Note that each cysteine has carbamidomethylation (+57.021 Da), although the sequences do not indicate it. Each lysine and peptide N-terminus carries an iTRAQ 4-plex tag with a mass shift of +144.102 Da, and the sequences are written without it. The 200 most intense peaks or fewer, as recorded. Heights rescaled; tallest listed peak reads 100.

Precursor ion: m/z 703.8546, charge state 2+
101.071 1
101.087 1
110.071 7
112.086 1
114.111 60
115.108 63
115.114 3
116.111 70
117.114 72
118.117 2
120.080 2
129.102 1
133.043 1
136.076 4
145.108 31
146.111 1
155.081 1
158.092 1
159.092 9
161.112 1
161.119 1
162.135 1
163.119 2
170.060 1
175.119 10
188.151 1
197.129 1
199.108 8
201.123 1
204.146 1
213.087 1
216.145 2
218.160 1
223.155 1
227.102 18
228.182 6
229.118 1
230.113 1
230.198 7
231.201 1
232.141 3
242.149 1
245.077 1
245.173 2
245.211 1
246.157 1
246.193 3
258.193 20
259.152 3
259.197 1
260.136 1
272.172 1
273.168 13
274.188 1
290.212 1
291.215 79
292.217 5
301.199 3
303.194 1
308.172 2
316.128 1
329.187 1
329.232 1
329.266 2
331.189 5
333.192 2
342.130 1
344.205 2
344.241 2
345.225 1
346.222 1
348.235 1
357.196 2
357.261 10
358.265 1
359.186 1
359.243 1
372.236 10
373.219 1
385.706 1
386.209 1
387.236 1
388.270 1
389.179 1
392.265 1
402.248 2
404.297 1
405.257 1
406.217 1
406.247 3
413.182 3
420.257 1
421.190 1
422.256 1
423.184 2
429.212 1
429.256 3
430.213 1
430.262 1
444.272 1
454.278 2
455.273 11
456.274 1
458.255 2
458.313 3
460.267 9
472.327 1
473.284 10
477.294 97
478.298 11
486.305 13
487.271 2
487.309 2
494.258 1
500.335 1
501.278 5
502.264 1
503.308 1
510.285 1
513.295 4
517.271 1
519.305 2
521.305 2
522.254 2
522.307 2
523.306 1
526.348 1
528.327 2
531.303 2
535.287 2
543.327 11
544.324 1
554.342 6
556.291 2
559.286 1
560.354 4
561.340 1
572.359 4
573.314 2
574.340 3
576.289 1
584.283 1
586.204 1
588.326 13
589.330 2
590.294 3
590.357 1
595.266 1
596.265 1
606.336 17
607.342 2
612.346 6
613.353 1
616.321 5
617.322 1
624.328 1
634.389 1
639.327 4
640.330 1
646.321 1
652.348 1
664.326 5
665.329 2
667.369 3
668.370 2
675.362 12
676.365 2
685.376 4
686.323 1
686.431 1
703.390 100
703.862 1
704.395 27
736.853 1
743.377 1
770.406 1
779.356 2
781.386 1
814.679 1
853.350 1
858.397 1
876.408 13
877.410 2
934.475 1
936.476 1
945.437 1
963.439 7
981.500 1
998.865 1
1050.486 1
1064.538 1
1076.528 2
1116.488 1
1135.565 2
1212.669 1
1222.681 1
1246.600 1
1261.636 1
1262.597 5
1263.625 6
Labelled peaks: 291.215 -> y1 | 406.247 -> y2 | 535.287 -> y3 | 664.326 -> y4 | 779.356 -> y5 | 876.408 -> y6 | 963.439 -> y7 | 1076.528 -> y8 | 331.189 -> b1 | 444.272 -> b2 | 531.303 -> b3 | 743.377 -> b5 | 1116.488 -> b8 | 274.188 -> y1-NH3 | 517.271 -> y3-H2O | 646.321 -> y4-H2O | 858.397 -> y6-H2O | 945.437 -> y7-H2O | 513.295 -> b3-H2O | 303.194 -> a1 | 503.308 -> a3 | 342.130 -> PDE internal | 586.204 -> PDEED internal | 159.092 -> imm W | 145.108 -> tag ion | 114.111 -> reporter ion | 115.108 -> reporter ion | 115.114 -> reporter ion | 116.111 -> reporter ion | 117.114 -> reporter ion | 118.117 -> reporter ion isotope | 146.111 -> tag ion isotope | 292.217 -> y1 isotope | 665.329 -> y4 isotope | 877.410 -> y6 isotope
Assignment: WLSPDEEDK (confidence 99%)
PTMs: only the fixed ones | Molecular formula: C57[13C]6H95N13[15N]2O21 | Precursor mass error: -1.6 ppm | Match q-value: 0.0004 | Protein: Sperm microtubule inner protein 6 (SPMIP6, Q2MH31) | Organism: Mus musculus | Termini: one end was not made by the enzyme | Order not shown by the fragments: none

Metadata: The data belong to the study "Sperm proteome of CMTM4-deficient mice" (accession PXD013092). The sample was sourced from Mus musculus. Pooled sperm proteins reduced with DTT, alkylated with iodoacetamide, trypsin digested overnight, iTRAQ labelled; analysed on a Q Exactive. Sample details: material: sperm; itraq mix: Cmtm4 knockout and wild type. Proteolytic enzyme: trypsin. Measurements were performed with Q Exactive as the instrument.